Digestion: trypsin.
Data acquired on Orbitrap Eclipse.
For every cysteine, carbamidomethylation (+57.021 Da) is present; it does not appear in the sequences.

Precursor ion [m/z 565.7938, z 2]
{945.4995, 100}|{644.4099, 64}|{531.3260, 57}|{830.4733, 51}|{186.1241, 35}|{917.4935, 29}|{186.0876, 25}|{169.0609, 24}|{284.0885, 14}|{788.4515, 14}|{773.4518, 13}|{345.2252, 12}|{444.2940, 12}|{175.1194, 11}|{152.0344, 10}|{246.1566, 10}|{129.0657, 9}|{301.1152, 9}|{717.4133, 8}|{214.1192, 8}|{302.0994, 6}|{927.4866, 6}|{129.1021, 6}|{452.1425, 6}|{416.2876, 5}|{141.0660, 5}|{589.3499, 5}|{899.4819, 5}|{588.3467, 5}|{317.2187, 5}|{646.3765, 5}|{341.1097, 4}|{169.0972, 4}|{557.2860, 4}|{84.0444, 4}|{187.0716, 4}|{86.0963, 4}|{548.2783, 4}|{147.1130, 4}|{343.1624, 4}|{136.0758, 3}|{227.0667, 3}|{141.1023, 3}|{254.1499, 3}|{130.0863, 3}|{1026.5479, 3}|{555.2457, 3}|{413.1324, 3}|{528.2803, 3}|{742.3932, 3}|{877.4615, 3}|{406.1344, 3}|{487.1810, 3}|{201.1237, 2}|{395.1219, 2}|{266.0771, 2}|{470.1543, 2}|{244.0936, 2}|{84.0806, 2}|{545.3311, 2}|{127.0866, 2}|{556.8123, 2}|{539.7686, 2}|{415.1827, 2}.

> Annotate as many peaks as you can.
84.04 is immonium E-H2O | 86.10 is immonium L/I | 169.06 is b2-NH3 | 175.12 is y1 | 186.09 is b2 | 187.07 is int GE | 201.12 is int LS | 244.09 is int QN[Deamidated] | 246.16 is y2 | 284.09 is b3-NH3 | 301.12 is b3 | 302.10 is int N[Deamidated]GE | 341.11 is b4-NH3 | 345.23 is y3 | 415.18 is int N[Deamidated]GEL | 444.29 is y4 | 470.15 is b5-NH3 | 487.18 is b5 | 528.28 is y10-H2O(2+) | 531.33 is y5 | 557.29 is prec-NH3(2+) | 644.41 is y6 | 773.45 is y7 | 830.47 is y8 | 927.49 is y9-H2O | 945.50 is y9

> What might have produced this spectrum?
GQN[Deamidated]GELSVVAR
Chance of being right: 0.99
Competing matches: none

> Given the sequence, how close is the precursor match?
theoretical_mz=565.7937; error=+0.3 ppm.